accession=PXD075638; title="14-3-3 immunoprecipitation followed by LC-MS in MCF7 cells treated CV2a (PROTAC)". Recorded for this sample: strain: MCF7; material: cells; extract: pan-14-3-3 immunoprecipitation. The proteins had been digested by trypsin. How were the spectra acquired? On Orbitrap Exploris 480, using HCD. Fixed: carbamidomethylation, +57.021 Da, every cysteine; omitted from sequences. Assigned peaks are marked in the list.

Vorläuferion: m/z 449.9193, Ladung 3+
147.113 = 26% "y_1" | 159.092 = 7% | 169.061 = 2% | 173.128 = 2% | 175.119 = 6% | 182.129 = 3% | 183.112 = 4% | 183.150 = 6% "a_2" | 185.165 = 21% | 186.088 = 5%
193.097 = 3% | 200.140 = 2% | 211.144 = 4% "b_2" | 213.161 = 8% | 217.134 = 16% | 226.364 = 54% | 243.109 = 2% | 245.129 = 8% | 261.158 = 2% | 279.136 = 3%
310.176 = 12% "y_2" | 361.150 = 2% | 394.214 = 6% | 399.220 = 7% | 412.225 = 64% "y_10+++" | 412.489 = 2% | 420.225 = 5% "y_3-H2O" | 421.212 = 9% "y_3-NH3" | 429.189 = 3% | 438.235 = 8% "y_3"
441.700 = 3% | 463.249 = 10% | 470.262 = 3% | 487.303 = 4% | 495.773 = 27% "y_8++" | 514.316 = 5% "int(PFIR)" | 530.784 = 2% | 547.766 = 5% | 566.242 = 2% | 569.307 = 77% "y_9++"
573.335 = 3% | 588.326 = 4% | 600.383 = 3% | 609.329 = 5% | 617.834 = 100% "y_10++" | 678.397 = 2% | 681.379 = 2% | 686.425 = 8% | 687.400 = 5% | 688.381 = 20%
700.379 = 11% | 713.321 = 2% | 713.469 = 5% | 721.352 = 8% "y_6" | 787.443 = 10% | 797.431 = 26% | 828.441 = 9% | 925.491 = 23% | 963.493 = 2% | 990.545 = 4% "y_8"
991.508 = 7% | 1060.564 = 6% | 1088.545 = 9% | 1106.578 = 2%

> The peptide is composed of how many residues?
The peptide is 11 residues long.

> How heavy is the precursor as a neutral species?
It comes to 1346.736 Da, via (m/z − 1.00728) × 3.

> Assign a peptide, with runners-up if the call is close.
IPFIRPADQYK 99%